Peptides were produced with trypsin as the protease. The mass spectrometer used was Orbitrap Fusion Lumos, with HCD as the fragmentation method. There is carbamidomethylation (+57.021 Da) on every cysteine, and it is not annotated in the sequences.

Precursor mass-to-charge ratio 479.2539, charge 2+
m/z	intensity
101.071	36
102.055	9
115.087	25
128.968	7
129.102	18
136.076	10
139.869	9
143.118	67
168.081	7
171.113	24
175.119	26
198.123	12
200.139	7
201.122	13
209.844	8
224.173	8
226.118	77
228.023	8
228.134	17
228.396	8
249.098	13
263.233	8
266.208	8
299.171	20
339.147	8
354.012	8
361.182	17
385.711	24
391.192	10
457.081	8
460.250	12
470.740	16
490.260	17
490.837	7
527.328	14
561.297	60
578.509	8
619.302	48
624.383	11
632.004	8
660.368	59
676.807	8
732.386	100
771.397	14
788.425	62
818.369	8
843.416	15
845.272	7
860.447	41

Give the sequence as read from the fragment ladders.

At charge 2+, a precursor m/z of 479.2539 gives a neutral mass of 956.493 Da.

y series (read from the C-terminus; start 19.018, water plus a proton):
y1 175.119: +156.101 = R
y3 391.192: +216.073 = a gap that may be D + T, or E + S (this step gives no order)
y4 490.260: +99.068 = V
y5 619.302: +129.042 = E
y6 732.386: +113.084 = L/I
y7 860.447: +128.061 = Q
The gap from the last y ion to the whole peptide (MH+) is 97.05, which corresponds to P

From these steps alone: PQLEV<gap 216.073>R. I and L are not distinguished.

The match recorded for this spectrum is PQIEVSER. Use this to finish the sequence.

Gap 216.073 -> SE (216.075)
The whole peptide comes to 956.493 Da, against 956.493 measured.

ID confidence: almost certain
Fragment assignments: 101.071 [immonium Q], 102.055 [immonium E], 175.119 [y1], 198.123 [a2], 226.118 [b2], 391.192 [y3], 470.740 [precursor-17^2+], 490.260 [y4], 619.302 [y5], 732.386 [y6], 843.416 [y7-17], 860.447 [y7]